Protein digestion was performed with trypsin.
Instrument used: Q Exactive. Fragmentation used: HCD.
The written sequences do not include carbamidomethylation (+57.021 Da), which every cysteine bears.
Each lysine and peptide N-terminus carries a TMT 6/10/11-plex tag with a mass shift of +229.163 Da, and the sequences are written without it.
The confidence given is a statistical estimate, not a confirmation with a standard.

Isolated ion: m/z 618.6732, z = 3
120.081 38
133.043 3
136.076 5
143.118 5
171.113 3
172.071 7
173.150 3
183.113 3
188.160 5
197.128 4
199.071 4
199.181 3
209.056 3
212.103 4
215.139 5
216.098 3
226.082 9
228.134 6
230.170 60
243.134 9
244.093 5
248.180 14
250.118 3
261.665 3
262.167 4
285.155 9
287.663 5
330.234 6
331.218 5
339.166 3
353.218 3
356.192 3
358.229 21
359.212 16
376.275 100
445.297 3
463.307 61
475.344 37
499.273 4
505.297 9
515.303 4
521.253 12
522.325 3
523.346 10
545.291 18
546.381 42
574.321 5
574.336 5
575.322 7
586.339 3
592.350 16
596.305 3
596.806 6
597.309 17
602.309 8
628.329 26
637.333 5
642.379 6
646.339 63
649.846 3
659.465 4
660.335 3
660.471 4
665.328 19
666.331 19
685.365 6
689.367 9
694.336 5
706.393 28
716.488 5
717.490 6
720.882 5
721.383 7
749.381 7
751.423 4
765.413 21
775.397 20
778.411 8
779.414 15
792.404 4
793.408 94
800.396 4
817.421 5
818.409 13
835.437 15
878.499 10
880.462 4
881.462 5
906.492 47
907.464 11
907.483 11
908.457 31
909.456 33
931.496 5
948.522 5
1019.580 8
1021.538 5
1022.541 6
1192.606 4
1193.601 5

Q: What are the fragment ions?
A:
| m/z | ion |
|---|---|
| 120.081 | F immonium |
| 215.139 | internal IE-CO |
| 216.098 | internal EN-CO |
| 226.082 | internal EN-H2O |
| 230.170 | tag ion |
| 243.134 | internal IE |
| 244.093 | internal EN |
| 331.218 | a(1) |
| 359.212 | b(1) |
| 376.275 | y(1) |
| 445.297 | y(2)-H2O |
| 463.307 | y(2) |
| 499.273 | y(10)³⁺ |
| 545.291 | b(2) |
| 574.336 | y(3)-H2O |
| 575.322 | y(3)-NH3 |
| 592.350 | y(3) |
| 628.329 | b(3)-H2O |
| 646.339 | b(3) |
| 689.367 | y(4)-NH3 |
| 706.393 | y(4) |
| 765.413 | a(4) |
| 775.397 | b(4)-H2O |
| 793.408 | b(4) |
| 817.421 | y(5)-H2O |
| 818.409 | y(5)-NH3 |
| 835.437 | y(5) |
| 878.499 | a(5) |
| 906.492 | b(5) |
| 931.496 | y(6)-NH3 |
| 948.522 | y(6) |
| 1019.580 | b(6) |

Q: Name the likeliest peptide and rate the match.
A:
* EWTFIIENESK (0.99)